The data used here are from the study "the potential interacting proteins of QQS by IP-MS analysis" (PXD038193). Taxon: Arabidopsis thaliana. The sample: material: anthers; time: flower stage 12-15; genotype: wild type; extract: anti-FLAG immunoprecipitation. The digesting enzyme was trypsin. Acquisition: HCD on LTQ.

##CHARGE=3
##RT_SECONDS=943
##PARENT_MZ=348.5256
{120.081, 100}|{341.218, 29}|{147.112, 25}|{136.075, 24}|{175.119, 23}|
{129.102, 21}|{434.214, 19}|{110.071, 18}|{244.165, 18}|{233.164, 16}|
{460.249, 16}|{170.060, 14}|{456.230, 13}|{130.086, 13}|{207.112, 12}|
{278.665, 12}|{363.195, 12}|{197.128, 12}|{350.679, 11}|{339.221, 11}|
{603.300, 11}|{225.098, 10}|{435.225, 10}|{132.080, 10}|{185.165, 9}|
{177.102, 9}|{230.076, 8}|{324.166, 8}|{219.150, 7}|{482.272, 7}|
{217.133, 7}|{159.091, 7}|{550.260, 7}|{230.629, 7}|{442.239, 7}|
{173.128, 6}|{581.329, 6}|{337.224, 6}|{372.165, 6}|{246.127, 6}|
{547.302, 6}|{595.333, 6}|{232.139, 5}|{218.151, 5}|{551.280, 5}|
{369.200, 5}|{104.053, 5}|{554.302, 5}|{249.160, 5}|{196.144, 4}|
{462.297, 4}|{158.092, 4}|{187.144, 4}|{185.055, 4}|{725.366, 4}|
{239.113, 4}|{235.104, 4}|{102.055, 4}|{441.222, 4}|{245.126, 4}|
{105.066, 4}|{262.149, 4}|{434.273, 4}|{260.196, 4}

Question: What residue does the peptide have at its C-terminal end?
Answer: Arginine, written R.

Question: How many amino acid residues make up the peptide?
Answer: It has 9 residues.

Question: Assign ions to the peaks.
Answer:
y1 +R: 175.119
y2 +S: 262.149
y3 +T: 363.195
y4 +P: 460.249
y4^2: 230.629
b3 +VSH: 324.166
b8^2: 435.225
y1-17: 158.092
y2-17: 245.126
y4-18: 442.239
internal SHF: 372.165
Imm-H: 110.071
Imm-F: 120.081

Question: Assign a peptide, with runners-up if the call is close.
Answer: VSHFLPTSR
Confidence in the match: very likely, 95%
Alternatives: none found

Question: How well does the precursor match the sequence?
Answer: m/z calculated: 348.5259. Resulting error: -1.0 ppm.

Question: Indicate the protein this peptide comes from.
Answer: Ethanolamine-phosphate cytidylyltransferase (PECT1, Q9ZVI9), residues 231 to 239.

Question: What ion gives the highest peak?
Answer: m/z 120.081 represents Imm-F, namely the immonium ion of phenylalanine.

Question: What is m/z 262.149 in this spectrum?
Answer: The peak at m/z 262.149 is the ion y2, which here means the last 2 residues (SR), charge 1+.